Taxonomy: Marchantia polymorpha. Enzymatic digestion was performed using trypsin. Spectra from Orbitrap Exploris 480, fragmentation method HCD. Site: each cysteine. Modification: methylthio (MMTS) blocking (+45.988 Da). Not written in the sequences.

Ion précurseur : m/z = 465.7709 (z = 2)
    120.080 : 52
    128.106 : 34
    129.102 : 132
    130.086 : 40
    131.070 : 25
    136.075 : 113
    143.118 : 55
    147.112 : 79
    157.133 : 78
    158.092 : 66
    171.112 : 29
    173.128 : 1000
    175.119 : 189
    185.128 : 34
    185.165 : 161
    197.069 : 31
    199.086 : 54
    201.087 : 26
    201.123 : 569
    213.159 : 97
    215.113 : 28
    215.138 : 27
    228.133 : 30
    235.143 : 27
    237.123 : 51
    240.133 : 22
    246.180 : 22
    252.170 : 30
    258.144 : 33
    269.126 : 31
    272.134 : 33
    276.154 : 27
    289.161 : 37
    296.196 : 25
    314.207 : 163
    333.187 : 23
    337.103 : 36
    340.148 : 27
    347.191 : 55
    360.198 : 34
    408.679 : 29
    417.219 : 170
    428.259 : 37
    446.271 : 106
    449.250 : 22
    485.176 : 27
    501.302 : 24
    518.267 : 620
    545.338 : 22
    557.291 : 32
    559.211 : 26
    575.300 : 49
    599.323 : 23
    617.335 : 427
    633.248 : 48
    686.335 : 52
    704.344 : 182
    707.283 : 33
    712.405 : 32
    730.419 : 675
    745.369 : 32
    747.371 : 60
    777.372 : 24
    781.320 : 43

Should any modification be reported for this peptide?
No reportable modification.

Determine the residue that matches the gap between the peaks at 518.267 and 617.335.
The distance between the peaks is 99.068, which fits the residue mass of valine (V), 99.068.

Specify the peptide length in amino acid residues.
The peptide is 10 residues long.

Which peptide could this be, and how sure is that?
TVLVTGAGGR (0.99)

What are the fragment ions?
175.119,y1
289.161,y3
360.198,y4
417.219,y5
518.267,y6
617.335,y7
730.419,y8
201.123,b2
314.207,b3
158.092,y1-NH3
215.113,y2-NH3
272.134,y3-NH3
599.323,y7-H2O
712.405,y8-H2O
296.196,b3-H2O
173.128,a2
185.165,int. VL-CO
213.159,int. VL
240.133,int. VTG-H2O
258.144,int. VTG

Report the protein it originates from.
NAD(P)-binding domain-containing protein (AXG93_3437s1150, A0A176W1I1), residues 103 to 112.

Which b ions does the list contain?
b2 and b3.

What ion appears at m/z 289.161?
At m/z 289.161 the ion is y3, which denotes the last 3 residues (GGR), charge 1+.